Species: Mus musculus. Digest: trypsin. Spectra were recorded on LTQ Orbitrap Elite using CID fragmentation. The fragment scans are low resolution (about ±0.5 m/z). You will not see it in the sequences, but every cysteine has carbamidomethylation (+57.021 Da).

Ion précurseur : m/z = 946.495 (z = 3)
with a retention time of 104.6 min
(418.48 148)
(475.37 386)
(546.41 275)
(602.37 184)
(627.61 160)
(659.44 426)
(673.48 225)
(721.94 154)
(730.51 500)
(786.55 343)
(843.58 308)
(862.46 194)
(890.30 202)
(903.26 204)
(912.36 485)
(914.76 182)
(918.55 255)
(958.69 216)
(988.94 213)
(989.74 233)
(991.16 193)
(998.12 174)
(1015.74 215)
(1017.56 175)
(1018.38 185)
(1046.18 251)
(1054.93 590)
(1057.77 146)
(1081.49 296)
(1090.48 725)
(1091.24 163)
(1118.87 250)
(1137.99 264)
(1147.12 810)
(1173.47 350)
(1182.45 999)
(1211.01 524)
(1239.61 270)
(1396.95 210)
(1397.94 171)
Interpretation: no confident match